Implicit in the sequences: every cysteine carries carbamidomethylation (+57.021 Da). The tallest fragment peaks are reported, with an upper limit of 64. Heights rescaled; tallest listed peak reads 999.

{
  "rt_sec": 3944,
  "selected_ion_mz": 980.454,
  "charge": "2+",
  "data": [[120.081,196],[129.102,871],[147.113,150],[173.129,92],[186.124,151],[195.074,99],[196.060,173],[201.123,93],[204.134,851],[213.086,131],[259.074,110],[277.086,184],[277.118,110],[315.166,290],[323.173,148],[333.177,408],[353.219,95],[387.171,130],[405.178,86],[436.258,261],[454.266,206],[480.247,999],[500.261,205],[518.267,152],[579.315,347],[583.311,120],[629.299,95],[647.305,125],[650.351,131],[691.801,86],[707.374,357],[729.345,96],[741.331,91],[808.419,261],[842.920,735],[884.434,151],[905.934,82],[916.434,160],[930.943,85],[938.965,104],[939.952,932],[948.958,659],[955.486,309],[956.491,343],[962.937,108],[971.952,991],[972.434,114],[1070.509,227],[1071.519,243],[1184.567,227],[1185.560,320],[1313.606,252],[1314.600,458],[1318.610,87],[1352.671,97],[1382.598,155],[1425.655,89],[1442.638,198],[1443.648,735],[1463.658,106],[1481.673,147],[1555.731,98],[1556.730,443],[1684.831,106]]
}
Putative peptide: EM[+15.9949]KLEENDFTGAVFEGK (almost certain, 99%)
Calculated monoisotopic mass: 1958.8932 Da
Backbone bonds with an ion: 15 of 16
Source protein: Large ribosomal subunit protein uL10c (KIW84_040229, A0A9D4X4R9)
Position in protein: 154-170
Order not shown by the fragments: E1-M2
Ion assignments:
- y4+, 480.247
- precursor-NH3++, 971.952
- y1-H2O+, 129.102
- y2+, 204.134
- y3+, 333.177
- y7+, 707.374
- y5+, 579.315
- y9+ iso1, 956.491
- y11+ iso1, 1185.560
- y9+, 955.486
- y3-H2O+, 315.166
- y8+, 808.419
- y12+, 1313.606
- y10+ iso1, 1071.519
- y10+, 1070.509
- y11+, 1184.567
- b4-CH4SO+, 454.266
- b4-H2O+, 500.261
- y13+, 1442.638
- imm. F, 120.081
- b2+, 277.086
- b4+, 518.267
- y2-H2O+, 186.124
- y1+, 147.113
- b2-CH4SO+, 213.086
- y6+, 650.351
- b3-H2O+, 387.171
- b5+, 647.305
- b5-CH4SO+, 583.311
- internal-FE, 277.118
- b2-H2O+, 259.074
- y14+, 1555.731
- b5-H2O+, 629.299
- b3+, 405.178

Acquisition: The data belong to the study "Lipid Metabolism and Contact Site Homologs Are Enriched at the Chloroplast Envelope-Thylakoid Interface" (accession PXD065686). The analysed material came from Lathyrus oleraceus. Experimental condition: material: chloroplast membrane fraction; extract: sucrose gradient membrane fraction, in-gel tryptic digest. Proteolysis: trypsin. MS/MS acquired on Orbitrap Eclipse.